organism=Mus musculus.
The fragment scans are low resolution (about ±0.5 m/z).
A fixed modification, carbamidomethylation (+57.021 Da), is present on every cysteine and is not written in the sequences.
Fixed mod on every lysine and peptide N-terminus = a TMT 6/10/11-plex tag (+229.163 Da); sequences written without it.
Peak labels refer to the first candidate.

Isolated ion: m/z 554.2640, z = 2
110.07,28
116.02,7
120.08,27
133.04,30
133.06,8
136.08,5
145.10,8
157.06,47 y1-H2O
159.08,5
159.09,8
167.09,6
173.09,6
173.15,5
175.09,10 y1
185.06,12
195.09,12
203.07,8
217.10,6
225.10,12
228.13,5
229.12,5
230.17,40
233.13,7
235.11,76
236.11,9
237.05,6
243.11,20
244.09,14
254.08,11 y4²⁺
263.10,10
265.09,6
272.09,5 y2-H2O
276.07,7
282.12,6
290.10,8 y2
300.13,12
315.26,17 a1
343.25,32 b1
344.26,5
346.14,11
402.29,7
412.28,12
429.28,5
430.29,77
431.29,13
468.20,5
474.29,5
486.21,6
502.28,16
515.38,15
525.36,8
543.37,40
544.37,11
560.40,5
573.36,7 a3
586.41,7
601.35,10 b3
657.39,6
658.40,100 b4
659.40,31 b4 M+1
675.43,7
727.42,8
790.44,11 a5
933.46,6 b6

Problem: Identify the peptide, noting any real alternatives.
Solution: LEEGCDR, fairly confident, 85%

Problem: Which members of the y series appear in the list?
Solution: y1, y2 and y4.

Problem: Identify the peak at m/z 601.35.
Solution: The peak at m/z 601.35 is assigned to b3, which represents the first 3 residues (LEE), charge 1+.

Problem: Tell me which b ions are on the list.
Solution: b1, b3, b4 and b6.